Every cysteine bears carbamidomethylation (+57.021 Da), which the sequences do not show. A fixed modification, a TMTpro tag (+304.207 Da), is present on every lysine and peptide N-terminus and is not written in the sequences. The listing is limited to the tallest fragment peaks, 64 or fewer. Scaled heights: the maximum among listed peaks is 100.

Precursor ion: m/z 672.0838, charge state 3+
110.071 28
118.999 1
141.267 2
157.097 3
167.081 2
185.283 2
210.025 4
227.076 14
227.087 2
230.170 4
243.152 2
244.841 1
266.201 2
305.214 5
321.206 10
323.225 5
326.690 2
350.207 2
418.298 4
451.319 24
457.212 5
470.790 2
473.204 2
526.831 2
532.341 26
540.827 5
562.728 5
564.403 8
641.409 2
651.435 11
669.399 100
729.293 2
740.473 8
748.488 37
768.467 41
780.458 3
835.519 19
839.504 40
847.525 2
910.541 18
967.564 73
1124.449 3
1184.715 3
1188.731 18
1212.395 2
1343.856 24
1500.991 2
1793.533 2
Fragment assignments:
451.319 y1
564.403 y2
651.435 y3
748.488 y4
835.519 y5
418.298 b1
532.341 b2
669.399 b3
768.467 b4
839.504 b5
910.541 b6
967.564 b7
540.827 b8++
326.690 b3-NH3++
641.409 a3
740.473 a4
110.071 Imm-H
305.214 whole tag
Shortlist:
* LNHVAAGLVSPSLK (0.99)
Chemical formula: C79[13C]14H158N20[15N]4O24 | Theoretical neutral mass: 2013.2232 Da | Mass error: +3.2 ppm | Matched intensity: 77% | Cleavages seen: 13 of 13 | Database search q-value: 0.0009 | Measured neutral mass: 2013.230 Da

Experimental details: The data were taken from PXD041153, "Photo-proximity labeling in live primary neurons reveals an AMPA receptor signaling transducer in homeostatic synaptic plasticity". The sample was taken from Rattus norvegicus. Experimental condition: material: primary neurons. Cleaved with trypsin. MS instrument: Orbitrap Exploris 480. Peaks come from MaxQuant's processed lists, in which most multiply charged fragments are given as 1+.